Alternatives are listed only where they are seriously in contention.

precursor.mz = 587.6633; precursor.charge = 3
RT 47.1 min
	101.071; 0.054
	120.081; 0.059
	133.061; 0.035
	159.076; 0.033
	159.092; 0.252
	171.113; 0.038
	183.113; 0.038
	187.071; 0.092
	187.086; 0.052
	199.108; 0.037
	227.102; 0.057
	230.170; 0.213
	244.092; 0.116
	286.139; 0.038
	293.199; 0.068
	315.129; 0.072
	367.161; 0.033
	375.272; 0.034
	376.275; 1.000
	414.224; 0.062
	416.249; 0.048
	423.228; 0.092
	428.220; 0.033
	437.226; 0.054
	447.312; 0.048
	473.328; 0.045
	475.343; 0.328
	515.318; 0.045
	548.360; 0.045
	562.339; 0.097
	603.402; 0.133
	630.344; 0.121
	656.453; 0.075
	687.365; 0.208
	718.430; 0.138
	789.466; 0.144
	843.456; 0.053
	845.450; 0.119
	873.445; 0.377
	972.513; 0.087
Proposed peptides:
* (tmt)-WVDGWVADQVK(tmt) | 0.99
Formula: C77[13C]8H127N17[15N]2O21
Calculated mass: 1759.9663 Da
Precursor mass error: +1.0 ppm
Backbone bonds with an ion: 10 of 10
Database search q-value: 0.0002
Measured neutral mass: 1759.968 Da
Annotated peaks: 376.28 = y1, 475.34 = y2, 603.40 = y3, 718.43 = y4, 789.47 = y5, 416.25 = b1, 515.32 = b2, 630.34 = b3, 687.37 = b4, 873.45 = b5, 972.51 = b6, 845.45 = a5, 159.08 = internal-AD-CO, 171.11 = internal-VA, 187.07 = internal-AD, 244.09 = internal-DQ, 286.14 = internal-VAD, 315.13 = internal-ADQ, 101.07 = imm Q, 159.09 = imm W, 230.17 = cleaved tag

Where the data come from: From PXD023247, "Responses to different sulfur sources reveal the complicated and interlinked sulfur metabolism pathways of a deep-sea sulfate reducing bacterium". Species: Oceanidesulfovibrio marinus. The sample: run type: fraction series; strain: CS1; material: cells. The enzyme used for digestion was trypsin. Instrument and fragmentation method: Q Exactive Plus, HCD.